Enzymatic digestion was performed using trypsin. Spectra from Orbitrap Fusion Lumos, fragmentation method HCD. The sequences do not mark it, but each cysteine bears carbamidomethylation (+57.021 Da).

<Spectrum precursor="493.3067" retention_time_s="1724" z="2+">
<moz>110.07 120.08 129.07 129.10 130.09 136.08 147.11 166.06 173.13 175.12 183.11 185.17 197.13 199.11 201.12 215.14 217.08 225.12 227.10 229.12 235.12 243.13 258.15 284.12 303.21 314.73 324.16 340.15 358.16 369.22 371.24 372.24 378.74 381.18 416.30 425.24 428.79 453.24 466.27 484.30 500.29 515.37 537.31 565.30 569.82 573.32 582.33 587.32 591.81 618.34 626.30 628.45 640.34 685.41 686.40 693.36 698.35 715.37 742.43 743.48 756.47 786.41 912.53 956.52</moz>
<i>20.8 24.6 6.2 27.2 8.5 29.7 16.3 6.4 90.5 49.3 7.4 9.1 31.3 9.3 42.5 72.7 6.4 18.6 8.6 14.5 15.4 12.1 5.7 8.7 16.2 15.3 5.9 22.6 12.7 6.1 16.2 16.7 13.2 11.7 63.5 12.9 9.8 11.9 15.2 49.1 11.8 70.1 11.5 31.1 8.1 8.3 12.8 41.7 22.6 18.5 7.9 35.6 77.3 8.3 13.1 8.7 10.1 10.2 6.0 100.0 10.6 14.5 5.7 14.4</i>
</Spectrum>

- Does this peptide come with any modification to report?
  No, none to report.

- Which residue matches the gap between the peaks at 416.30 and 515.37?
  A difference of 99.07 is observed; it matches valine (V), residue mass 99.07.

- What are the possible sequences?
  ELDLVLKR
Confidence: firm

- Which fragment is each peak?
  {"y1": 175.12, "LD-CO internal": 201.12, "a2": 215.14, "b2-H2O": 225.12, "LD internal": 229.12, "b2": 243.13, "y2": 303.21, "y5 2+": 314.73, "b3-H2O": 340.15, "b3": 358.16, "y6 2+": 372.24, "y3": 416.30, "y7 2+": 428.79, "b4-H2O": 453.24, "parent-H2O 2+": 484.30, "y4": 515.37, "y5": 628.45, "y6": 743.48}

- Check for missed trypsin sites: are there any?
  1 missed: after K7.

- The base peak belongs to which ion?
  The ion y6 gives the peak at m/z 743.48; it corresponds to the last 6 residues (DLVLKR), charge 1+.

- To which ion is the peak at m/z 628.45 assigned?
  That peak, m/z 628.45, is y5: the last 5 residues (LVLKR), charge 1+.

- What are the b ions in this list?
  b2 and b3.